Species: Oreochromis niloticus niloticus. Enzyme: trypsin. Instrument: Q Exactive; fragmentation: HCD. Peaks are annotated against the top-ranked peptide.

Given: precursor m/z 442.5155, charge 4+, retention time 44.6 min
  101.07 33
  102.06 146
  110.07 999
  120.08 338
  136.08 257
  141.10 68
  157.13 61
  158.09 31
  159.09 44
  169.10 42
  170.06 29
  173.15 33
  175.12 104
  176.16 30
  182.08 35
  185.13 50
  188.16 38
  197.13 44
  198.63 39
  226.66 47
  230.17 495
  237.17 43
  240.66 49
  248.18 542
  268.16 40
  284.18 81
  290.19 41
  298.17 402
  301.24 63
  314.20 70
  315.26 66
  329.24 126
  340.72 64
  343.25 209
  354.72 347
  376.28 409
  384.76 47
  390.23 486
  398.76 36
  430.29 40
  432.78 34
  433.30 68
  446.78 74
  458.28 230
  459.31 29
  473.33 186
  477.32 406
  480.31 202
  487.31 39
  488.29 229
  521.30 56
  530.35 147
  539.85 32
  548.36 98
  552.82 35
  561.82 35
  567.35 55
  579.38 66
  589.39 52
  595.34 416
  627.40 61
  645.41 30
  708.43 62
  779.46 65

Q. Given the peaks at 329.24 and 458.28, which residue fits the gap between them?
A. Gap of 129.04 observed, consistent with residue mass 129.04 for glutamate (E).

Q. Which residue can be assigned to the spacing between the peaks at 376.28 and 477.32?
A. gap=101.04; residue=threonine (T); residue mass=101.05

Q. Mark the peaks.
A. 376.28: y1+ | 477.32: y2+ | 548.36: y3+ | 645.41: y4+ | 329.24: b1+ | 458.28: b2+ | 595.34: b3+ | 298.17: b3++ | 708.43: b4+ | 354.72: b4++ | 779.46: b5+ | 390.23: b5++ | 446.78: b6++ | 561.82: b8++ | 459.31: y2-H2O+ | 530.35: y3-H2O+ | 627.40: y4-H2O+ | 314.20: y4-H2O++ | 488.29: b7-H2O++ | 552.82: b8-H2O++ | 301.24: a1+ | 430.29: a2+ | 567.35: a3+ | 141.10: int. PA-CO | 157.13: int. LA-CO | 169.10: int. PA | 185.13: int. LA | 102.06: Imm-E | 110.07: Imm-H | 230.17: tag ion

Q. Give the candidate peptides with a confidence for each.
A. [TMT6plex]-VEHLALTEPATK[TMT6plex] (very high)

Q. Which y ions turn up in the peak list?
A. y1, y2, y3 and y4.